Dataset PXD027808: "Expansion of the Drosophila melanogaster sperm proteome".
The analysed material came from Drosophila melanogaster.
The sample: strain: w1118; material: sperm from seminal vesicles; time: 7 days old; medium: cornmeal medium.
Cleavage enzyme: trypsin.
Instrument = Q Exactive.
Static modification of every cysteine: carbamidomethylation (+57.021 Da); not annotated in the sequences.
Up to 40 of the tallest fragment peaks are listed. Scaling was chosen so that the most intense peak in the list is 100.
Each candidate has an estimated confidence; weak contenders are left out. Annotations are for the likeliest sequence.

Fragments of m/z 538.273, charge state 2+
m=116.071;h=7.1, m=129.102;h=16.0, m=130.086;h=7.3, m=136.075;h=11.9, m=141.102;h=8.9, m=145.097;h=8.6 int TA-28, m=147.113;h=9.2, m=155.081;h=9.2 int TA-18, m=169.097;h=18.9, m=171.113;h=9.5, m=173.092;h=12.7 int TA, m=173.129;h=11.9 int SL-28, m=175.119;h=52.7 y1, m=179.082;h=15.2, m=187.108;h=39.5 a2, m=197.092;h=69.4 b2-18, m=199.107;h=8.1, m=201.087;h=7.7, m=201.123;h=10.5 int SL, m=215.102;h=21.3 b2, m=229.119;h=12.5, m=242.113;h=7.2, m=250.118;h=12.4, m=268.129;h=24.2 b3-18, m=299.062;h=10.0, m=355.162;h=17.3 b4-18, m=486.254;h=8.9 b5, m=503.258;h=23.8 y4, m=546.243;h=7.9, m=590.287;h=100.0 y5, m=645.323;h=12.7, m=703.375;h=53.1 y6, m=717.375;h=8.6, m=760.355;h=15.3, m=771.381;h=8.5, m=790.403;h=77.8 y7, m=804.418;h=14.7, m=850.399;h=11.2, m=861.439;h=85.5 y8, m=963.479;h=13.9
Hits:
1) (+42.01)-ATASLSVNDR: fairly confident
PTMs: acetylation on the N-terminus | Theoretical neutral mass: 1074.5306 Da | Explained intensity: 71% | Measured neutral mass: 1074.531 Da